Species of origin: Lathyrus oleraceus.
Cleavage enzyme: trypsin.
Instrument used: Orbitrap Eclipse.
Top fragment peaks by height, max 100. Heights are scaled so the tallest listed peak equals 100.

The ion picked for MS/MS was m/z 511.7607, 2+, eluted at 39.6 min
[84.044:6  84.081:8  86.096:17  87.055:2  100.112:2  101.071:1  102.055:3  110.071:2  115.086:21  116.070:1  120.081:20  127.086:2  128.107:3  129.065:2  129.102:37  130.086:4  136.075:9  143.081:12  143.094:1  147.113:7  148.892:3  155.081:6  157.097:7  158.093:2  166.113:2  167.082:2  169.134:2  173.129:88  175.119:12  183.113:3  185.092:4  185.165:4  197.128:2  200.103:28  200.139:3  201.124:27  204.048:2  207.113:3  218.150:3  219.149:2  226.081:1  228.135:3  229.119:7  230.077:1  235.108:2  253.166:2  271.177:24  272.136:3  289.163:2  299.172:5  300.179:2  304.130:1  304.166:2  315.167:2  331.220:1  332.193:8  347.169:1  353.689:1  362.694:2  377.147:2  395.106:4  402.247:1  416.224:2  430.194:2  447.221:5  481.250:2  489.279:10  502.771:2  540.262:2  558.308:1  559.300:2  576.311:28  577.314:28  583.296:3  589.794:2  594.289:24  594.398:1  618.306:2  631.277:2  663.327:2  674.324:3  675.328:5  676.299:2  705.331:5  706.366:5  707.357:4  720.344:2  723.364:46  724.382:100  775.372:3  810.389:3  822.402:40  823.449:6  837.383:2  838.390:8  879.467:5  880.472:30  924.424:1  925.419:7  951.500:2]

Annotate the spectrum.
147.113 y1 +K
218.150 y2 +A
332.193 y3 +N
447.221 y4 +D
594.289 y5 +F
822.402 y7 +VE
201.124 b2 +SI
129.102 y1-H2O
130.086 y1-NH3
200.139 y2-H2O
315.167 y3-NH3
430.194 y4-NH3
183.113 b2-H2O
173.129 a2
377.147 internal FDN
84.044 immonium E-H2O
84.081 immonium K-NH3
86.096 immonium L/I
87.055 immonium N
102.055 immonium E
120.081 immonium F

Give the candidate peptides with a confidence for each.
SIVEFDNAK
Estimated confidence: almost certain
Next best: -
Likely also present: AAGVFSSINR, charge 2, m/z 511.28; its peaks: b2 143.081, y1 175.119, b3 200.103, y2 289.163, b4 299.172, y3 402.247, y4 489.279, y5 576.311, y8 879.467